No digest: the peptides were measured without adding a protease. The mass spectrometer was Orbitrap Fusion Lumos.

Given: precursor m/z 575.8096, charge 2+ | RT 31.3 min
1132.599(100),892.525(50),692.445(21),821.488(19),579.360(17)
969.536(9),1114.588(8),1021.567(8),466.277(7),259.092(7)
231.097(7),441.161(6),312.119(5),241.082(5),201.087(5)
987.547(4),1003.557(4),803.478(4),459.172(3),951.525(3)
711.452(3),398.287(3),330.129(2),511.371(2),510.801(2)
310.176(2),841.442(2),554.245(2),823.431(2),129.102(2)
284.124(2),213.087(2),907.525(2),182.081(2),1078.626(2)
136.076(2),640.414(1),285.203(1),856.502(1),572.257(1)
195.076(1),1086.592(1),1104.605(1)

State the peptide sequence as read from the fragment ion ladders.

Precursor m/z = 575.8096, charge = 2+, neutral mass = 1149.605 Da.

Reading from the C-terminal end, the y series starts at water plus a proton (19.018):
y1 182.081: +163.063 = Y
y2 310.176: +128.095 = K
y3 466.277: +156.101 = R
y4 579.360: +113.083 = L/I
y5 692.445: +113.085 = L/I
y6 821.488: +129.043 = E
y7 892.525: +71.037 = A
y8 1021.567: +129.042 = E
From the last y ion to the intact peptide (MH+): 129.04 = E

Starting from a proton (1.007), the b series reads from the N-terminus:
b2 259.092: +258.085 = tentatively E + E
b3 330.129: +71.037 = A
b4 459.172: +129.043 = E
b5 572.257: +113.085 = L/I
b7 841.442: +269.185 = possibly L/I + R (order not shown)
b8 969.536: +128.094 = K
From: last b ion; to: whole peptide (MH+ - H2O); difference: 163.07 = Y

The assignment is EEAEIIRKY, and calculation gives its mass as 1149.603 Da. These steps cannot tell L from I.

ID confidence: 0.99
Annotation: 136.076 = imm. Y, 182.081 = y1, 201.087 = int. EA, 231.097 = a2, 241.082 = b2-H2O, 259.092 = b2, 285.203 = int. RK, 310.176 = y2, 312.119 = b3-H2O, 330.129 = b3, 398.287 = int. IRK, 441.161 = b4-H2O, 459.172 = b4, 466.277 = y3, 511.371 = int. IIRK, 554.245 = b5-H2O, 572.257 = b5, 579.360 = y4, 692.445 = y5, 803.478 = y6-H2O, 821.488 = y6, 823.431 = b7-H2O, 841.442 = b7, 892.525 = y7, 951.525 = b8-H2O, 969.536 = b8, 1003.557 = y8-H2O, 1021.567 = y8